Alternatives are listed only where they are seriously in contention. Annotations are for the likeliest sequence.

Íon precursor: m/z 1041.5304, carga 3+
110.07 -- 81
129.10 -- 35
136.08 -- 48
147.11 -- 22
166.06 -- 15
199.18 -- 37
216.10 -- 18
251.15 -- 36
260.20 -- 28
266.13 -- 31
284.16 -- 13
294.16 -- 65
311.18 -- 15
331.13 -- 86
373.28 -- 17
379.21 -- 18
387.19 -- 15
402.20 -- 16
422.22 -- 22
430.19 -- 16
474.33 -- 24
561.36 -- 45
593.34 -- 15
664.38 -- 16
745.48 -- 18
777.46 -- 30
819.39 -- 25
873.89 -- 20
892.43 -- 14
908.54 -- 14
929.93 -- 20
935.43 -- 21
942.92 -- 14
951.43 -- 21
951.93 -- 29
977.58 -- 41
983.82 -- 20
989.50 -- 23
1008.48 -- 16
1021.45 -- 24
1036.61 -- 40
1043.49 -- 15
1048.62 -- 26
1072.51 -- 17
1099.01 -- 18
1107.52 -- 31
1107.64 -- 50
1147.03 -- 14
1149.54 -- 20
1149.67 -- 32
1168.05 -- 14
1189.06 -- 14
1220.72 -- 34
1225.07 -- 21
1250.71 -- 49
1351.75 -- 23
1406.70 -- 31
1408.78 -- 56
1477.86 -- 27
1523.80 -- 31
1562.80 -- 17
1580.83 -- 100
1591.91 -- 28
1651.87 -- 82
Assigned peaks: nothing assigned
Leading candidate: unidentified
Neutral mass: 3121.569 Da

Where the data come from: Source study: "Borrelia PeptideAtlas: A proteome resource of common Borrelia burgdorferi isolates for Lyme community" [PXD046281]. The sample was taken from Borreliella burgdorferi. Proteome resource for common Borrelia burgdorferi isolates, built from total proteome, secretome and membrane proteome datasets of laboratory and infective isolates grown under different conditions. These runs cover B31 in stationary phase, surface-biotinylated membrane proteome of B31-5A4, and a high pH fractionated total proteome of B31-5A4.